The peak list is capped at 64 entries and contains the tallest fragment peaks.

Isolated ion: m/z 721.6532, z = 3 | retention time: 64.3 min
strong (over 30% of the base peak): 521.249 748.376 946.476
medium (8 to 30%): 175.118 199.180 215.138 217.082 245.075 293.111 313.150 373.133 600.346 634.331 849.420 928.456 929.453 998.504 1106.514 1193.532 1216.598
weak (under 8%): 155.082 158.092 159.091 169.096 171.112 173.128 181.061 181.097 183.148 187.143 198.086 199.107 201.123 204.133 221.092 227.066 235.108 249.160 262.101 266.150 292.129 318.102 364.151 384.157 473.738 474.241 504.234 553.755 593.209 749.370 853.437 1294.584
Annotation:
175.118 y1
521.249 y5
634.331 y6
748.376 y7
849.420 y8
946.476 y9
473.738 y9++
1106.514 y10
553.755 y10++
1193.532 y11
1294.584 y12
245.075 b2
373.133 b3
593.209 b5
158.092 y1-NH3
928.456 y9-H2O
929.453 y9-NH3
227.066 b2-H2O
217.082 a2
171.112 internal LG
181.097 internal PT-H2O
187.143 internal IT-CO
199.107 internal PT
215.138 internal IT
221.092 internal YG
292.129 internal QY
313.150 internal PTN
474.241 y9++ isotope
Proposed peptide: DEQYGYITSC[+57.0215]PTNLGTGMR [confident, 99%]
PTMs: carbamidomethylation on C10
Elemental formula: C90H139N25O33S2
Precursor mass error: -1.4 ppm
Matched intensity: 73%
Bonds covered: 12 of 18
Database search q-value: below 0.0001
Order not fixed by the main ion series: D1-E2, Y4-G5, Y6-I7, G15-M18

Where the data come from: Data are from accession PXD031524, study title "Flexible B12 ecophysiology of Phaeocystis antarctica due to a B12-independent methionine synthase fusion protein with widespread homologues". This one is from Phaeocystis antarctica. Tryptic digests of culture proteins; trap and C18 reverse-phase nano-LC (140 min gradient) on a Q Exactive Orbitrap, data-dependent top-10 MS2, label-free. Digested with trypsin. These spectra were measured on Q Exactive.